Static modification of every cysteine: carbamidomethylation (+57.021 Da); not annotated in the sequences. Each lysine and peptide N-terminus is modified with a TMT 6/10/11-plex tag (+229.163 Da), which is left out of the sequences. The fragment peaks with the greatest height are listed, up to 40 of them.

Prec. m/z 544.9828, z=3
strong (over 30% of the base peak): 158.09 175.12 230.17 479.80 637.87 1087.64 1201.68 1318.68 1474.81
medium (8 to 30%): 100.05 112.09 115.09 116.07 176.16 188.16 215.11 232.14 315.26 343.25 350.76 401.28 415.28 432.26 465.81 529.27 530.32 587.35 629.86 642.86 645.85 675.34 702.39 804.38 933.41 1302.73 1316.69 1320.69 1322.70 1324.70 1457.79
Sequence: LKEEENTVGR 99%
Theoretical neutral mass: 1631.9248 Da; Share of listed intensity explained: 63%; Bond coverage: 9 of 9; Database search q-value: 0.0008; Precursor neutral mass: 1631.927 Da; Order not fixed by the main ion series: none
Assigned peaks: 112.09 immonium R-NH3, 158.09 y1-NH3, 175.12 y1, 215.11 y2-NH3, 230.17 cleaved tag, 232.14 y2, 315.26 a1, 343.25 b1, 350.76 b2++, 415.28 b3++, 432.26 y4, 479.80 b4++, 529.27 y5-NH3, 642.86 b7-H2O++, 645.85 y9++, 675.34 y6, 804.38 y7, 1087.64 b5, 1201.68 b6, 1302.73 b7

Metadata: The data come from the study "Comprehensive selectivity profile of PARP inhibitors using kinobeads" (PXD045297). The sample was obtained from Homo sapiens. Conditions of this sample: material: lysate mix of HEK293, K-562, HepG2 cells and placenta; method: kinobeads pull-down, TMT labelled. The protease used was trypsin.